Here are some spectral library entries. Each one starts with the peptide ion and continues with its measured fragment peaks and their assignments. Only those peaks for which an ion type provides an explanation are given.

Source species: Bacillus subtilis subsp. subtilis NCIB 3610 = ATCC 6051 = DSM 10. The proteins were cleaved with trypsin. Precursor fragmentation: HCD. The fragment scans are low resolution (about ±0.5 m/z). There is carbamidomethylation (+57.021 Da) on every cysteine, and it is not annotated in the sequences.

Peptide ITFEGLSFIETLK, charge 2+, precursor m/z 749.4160
215.20 47 b2;
243.10 17 y2-NH3;
260.13 13 y2;
334.14 36 a3;
344.12 42 b3-H2O;
361.18 27 y3;
419.20 13 y7^2;
490.21 31 y4;
491.15 11 b4;
603.28 35 y5;
837.34 73 y7;
838.44 23 y7+i;
950.56 19 y8;
1007.48 100 y9;
1008.59 34 y9+i;
1136.52 49 y10
Estimated confidence: firm

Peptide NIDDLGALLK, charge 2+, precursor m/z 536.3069
200.32 34 a2;
211.07 3 b2-NH3;
228.14 19 b2;
242.12 7 y2-H2O;
260.19 11 y2;
326.24 3 b3-NH3;
343.17 3 b3;
355.21 4 y3-H2O;
373.27 10 y3;
441.14 2 b4-NH3;
444.41 9 y4;
458.14 3 b4;
501.28 23 y5;
502.39 5 y5+i;
614.32 19 y6;
615.33 5 y6+i;
729.40 18 y7;
730.48 5 y7+i;
826.36 4 y8-H2O;
827.32 2 y8-H2O+i;
844.44 100 y8;
845.43 38 y8+i;
957.53 3 y9
Estimated confidence: firm

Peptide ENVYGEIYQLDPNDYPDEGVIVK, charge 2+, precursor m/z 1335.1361
226.10 11 b2-H2O;
244.13 43 b2;
246.26 19 y2;
315.13 10 a3;
325.10 29 b3-H2O;
343.24 58 b3;
359.19 31 y3;
488.14 26 b4-H2O;
506.16 13 b4;
515.27 30 y5;
545.17 15 b5-H2O;
546.09 22 b5-NH3;
563.26 15 b5;
626.35 12 y6-H2O;
644.30 32 y6;
664.30 12 a6 or y12-H2O^2;
674.18 35 b6-H2O;
675.18 47 b6-NH3;
676.24 19 b6-NH3+i;
692.15 57 b6;
693.20 20 b6+i;
777.32 14 a7;
787.23 18 b7-H2O or y14^2;
788.27 41 b7-NH3;
789.24 13 b7-NH3+i;
805.25 38 b7;
806.23 21 b7+i;
856.43 100 y8;
857.57 59 y8+i;
968.41 21 b8;
969.37 15 b8+i;
1019.50 42 y9;
1020.50 34 y9+i;
1134.53 17 y10;
1135.50 12 y10+i
Estimated confidence: firm

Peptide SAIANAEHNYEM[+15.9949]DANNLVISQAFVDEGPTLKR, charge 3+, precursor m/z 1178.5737
272.15 14 b3;
303.26 7 y2;
343.24 10 b4;
511.14 5 b6-NH3;
528.25 8 b6;
657.19 5 b7;
671.31 26 y6;
672.26 13 y6+i;
674.27 5 b12^2;
680.96 5 y12^2;
724.84 10 y13^2;
767.48 18 b14^2;
781.38 22 y14^2;
794.33 6 b8;
800.43 28 y7;
801.53 15 y7+i;
824.54 12 b15^2;
830.65 8 y15^2;
881.66 55 b16^2;
897.47 5 y8-H2O;
915.49 30 y8;
916.43 14 y8+i;
938.22 100 b17^2;
1014.52 21 y9;
1015.55 10 y9+i;
1071.33 10 b10;
1161.66 34 y10;
1162.61 23 y10+i
Estimated confidence: firm

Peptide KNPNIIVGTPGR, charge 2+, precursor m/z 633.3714
225.15 4 b2-H2O;
226.11 23 b2-NH3;
232.21 4 y2;
243.11 19 b2;
312.17 11 a3 or y3-NH3;
329.21 11 y3;
430.15 4 y4;
437.28 4 b4-NH3;
487.18 34 y5;
488.19 5 y5+i;
512.47 11 y10^2;
539.24 3 a5;
550.22 5 b5-NH3;
567.25 4 b5;
586.31 43 y6;
587.34 7 y6+i;
663.24 2 b6-NH3;
681.30 3 y7-H2O;
699.33 50 y7;
700.36 11 y7+i;
812.41 19 y8;
813.44 6 y8+i;
926.45 9 y9;
927.48 4 y9+i;
1005.46 3 y10-H2O;
1023.54 100 y10;
1024.67 45 y10+i;
1137.64 13 y11;
1138.57 7 y11+i
Estimated confidence: firm